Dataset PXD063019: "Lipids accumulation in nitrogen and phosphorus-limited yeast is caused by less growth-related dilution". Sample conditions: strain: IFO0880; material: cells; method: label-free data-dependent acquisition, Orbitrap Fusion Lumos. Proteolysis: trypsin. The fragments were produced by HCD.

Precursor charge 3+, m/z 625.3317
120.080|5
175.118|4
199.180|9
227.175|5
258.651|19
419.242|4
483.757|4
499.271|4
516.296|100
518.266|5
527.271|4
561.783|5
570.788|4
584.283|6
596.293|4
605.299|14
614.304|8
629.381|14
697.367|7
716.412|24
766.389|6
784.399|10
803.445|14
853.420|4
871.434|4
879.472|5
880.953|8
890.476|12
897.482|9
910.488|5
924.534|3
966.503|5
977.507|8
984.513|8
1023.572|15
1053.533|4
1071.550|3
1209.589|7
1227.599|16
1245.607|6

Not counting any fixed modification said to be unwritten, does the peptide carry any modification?
Nope.

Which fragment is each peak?
175.12: y1; 419.24: y3; 516.30: y4; 258.65: y4++; 629.38: y5; 716.41: y6; 803.45: y7; 890.48: y8; 977.51: y9; 880.95: y16++; 584.28: b5; 697.37: b6; 784.40: b7; 897.48: b8; 984.51: b9; 1071.55: b10; 1245.61: b12; 499.27: y4-NH3; 766.39: b7-H2O; 879.47: b8-H2O; 966.50: b9-H2O; 483.76: b9-H2O++; 1053.53: b10-H2O; 527.27: b10-H2O++; 570.79: b11-H2O++; 1227.60: b12-H2O; 614.30: b12-H2O++; 120.08: imm. F

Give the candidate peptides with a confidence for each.
- IGFEHISLSSSSLPMIR	almost certain, 99%

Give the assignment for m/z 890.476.
The ion observed at m/z 890.476 is y8. It represents the last 8 residues (SSSLPMIR), charge 1+.

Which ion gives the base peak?
The ion y4 gives the peak at m/z 516.296; it corresponds to the last 4 residues (PMIR), charge 1+.